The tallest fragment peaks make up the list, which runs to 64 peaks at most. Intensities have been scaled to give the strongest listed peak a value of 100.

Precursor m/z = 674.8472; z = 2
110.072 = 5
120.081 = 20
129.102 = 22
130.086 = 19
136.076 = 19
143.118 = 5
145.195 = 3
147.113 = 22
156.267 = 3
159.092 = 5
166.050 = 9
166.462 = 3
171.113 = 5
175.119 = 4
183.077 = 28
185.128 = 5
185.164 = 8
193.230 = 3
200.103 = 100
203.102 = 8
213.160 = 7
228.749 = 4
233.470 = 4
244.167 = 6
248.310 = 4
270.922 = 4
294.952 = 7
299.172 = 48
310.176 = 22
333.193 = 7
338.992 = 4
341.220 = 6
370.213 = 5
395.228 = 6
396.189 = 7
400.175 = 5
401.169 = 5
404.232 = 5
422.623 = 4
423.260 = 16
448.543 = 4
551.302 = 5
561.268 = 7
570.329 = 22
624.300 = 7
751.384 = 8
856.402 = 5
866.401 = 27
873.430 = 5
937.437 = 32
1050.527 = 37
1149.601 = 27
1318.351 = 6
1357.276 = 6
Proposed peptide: AQVLADEAFAWK
Conf.: very strong, 99%
Modified residues: none
Formula: C63H93N15O18
Calculated monoisotopic mass: 1347.6823 Da
Error: -1.8 ppm
Explained intensity: 66%
Bonds covered: 9 of 11
Protein match: Carbohydrate sulfotransferase 15 (CHST15, Q7LFX5)
Position in protein: 548-559
Species: Homo sapiens
Precursor neutral mass: 1347.680 Da
Ions assigned: y1 147.113 | y2 333.193 | y3 404.232 | y4 551.302 | y6 751.384 | y7 866.401 | y8 937.437 | y9 1050.527 | y10 1149.601 | b2 200.103 | b3 299.172 | y1-H2O 129.102 | y1-NH3 130.086 | b2-NH3 183.077 | b4-NH3 395.228 | int(LA) 185.128 | int(VL-CO) 185.164 | int(VL) 213.160 | int(QVL) 341.220 | immonium F 120.081 | immonium W 159.092

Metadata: The origin of the sample is Homo sapiens. For these spectra the fragmentation method was HCD.